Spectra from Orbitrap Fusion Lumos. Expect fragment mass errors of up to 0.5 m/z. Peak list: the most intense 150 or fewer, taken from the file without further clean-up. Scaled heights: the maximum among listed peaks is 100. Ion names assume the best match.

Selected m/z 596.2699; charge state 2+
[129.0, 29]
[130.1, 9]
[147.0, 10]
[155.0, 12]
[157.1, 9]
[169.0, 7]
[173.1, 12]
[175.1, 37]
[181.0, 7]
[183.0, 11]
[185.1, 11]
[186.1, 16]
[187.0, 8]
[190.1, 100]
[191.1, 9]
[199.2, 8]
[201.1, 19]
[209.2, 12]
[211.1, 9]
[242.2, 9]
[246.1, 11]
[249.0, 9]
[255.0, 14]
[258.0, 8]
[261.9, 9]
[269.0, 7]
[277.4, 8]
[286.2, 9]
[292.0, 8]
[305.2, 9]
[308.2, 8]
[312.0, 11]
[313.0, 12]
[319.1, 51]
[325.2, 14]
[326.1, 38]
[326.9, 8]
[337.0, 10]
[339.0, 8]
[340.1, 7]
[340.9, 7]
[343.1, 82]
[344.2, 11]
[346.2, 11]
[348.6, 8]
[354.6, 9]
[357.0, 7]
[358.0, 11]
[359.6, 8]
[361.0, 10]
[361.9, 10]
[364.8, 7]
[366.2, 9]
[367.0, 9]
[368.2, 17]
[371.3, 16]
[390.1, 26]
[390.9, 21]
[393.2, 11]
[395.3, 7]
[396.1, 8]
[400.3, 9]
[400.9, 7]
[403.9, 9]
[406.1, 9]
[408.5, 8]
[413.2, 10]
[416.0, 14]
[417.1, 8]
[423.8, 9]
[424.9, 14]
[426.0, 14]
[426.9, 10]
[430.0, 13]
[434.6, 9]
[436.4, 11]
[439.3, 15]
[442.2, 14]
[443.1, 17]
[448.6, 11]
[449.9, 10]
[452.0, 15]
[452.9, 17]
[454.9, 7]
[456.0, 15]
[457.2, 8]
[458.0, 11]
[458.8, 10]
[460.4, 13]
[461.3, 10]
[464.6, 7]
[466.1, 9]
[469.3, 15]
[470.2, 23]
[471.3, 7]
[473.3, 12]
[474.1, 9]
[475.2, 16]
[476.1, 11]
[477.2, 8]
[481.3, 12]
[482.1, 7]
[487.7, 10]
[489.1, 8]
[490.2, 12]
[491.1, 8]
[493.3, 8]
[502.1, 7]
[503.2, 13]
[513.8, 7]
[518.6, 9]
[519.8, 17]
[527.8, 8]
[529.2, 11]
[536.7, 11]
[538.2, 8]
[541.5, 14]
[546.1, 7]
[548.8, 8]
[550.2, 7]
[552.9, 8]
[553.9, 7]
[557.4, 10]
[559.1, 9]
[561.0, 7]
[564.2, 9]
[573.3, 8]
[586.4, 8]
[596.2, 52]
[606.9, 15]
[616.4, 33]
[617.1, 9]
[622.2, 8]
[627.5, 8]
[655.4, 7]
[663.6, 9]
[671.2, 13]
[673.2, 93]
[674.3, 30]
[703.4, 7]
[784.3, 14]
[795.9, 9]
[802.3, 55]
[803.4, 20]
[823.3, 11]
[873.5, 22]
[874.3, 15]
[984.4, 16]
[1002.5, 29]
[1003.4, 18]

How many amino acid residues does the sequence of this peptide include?
11 residues long.

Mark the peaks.
157.1 is y1-H2O; 175.1 is y1; 190.1 is b1; 246.1 is y2; 319.1 is b2; 325.2 is y3-H2O; 326.1 is y3-NH3; 343.1 is y3; 390.1 is b3; 442.2 is y4; 529.2 is y5; 616.4 is y6; 655.4 is y7-H2O; 673.2 is y7; 674.3 is y7+i; 802.3 is y8; 803.4 is y8+i; 873.5 is y9; 874.3 is y9+i; 1002.5 is y10; 1003.4 is y10+i

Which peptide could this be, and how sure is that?
(+42.01)-M(+15.99)EAEGSSVPAR
Probability correct: 99%

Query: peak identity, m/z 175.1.
Assignment for m/z 175.1: y1, i.e. the last residue (R), charge 1+.